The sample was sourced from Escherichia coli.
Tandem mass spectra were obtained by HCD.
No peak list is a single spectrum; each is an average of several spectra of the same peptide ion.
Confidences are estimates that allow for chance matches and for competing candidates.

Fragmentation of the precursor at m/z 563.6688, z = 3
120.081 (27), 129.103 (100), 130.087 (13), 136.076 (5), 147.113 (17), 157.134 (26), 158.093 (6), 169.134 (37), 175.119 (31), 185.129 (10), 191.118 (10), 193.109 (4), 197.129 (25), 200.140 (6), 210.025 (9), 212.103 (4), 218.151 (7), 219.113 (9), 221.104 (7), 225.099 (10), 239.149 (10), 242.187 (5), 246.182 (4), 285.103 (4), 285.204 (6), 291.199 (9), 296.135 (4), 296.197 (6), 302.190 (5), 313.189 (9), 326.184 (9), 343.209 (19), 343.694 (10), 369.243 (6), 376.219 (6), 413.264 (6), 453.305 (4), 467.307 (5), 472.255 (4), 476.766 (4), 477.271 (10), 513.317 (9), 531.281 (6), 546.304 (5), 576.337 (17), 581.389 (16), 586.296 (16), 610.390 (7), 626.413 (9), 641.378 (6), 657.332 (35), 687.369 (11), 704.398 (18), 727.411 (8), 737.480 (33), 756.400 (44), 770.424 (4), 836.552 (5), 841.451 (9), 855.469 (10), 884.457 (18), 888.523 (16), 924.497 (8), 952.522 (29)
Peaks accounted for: y1+ +R = 175.119 | y3+ +PA = 343.209 | y4+ +E = 472.255 | y5+ +N = 586.296 | y6+ +A = 657.332 | y7+ +V = 756.400 | y8+ +V = 855.469 | y9+ +P = 952.522 | y9++ = 476.766 | b2+ +KR = 285.204 | b3+ +Q = 413.264 | b6+ +PVK = 737.480 | b6++ = 369.243 | b8++ +PV = 467.307 | y1-NH3+ = 158.093 | y3-NH3+ = 326.184 | int PVV = 296.197
Top hit: KRQPVKPVVANEPAR, probability 0.99
PTMs: none | Formula: C74H129N25O20 | Calculated mass: 1687.9846 Da | Intensity explained: 32% | Backbone bonds with an ion: 10 of 14